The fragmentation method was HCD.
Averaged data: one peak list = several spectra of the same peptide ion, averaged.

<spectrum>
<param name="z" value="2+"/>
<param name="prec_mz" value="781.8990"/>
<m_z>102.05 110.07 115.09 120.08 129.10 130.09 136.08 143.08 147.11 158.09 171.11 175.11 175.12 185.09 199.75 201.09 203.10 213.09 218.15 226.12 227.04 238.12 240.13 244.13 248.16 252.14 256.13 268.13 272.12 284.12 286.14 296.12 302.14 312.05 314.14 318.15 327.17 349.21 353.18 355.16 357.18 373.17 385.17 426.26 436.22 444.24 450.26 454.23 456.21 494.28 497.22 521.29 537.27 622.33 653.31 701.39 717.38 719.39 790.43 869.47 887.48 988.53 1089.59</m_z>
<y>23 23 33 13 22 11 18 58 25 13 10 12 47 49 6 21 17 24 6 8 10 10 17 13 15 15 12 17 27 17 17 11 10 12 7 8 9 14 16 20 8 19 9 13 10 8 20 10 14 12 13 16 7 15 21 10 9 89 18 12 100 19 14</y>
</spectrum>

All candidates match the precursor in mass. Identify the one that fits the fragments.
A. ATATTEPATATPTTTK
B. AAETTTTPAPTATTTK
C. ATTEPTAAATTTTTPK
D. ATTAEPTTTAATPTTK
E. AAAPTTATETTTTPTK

Chosen: B (AAETTTTPAPTATTTK). b and y ions that find a matching peak: 7 for A, 15 for B, 1 for C, 5 for D and 3 for E.

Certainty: firm
Fragment ions:
imm(E): 102.05
a2: 115.09
y1-H2O: 129.10
y1-NH3: 130.09
b2: 143.08
y1: 147.11
internal TT-CO: 175.11
internal TT-H2O: 185.09
internal AE: 201.09
internal TT: 203.10
a3: 244.13
y2: 248.16
b3: 272.12
internal AET-H2O: 284.12
internal AET: 302.14
y3: 349.21
b4-H2O: 355.16
b4: 373.17
y9 2+: 444.24
y4: 450.26
b5-H2O: 456.21
y5: 521.29
y6: 622.33
y7-H2O: 701.39
y7: 719.39
y8: 790.43
y9-H2O: 869.47
y9: 887.48
y10: 988.53
y11: 1089.59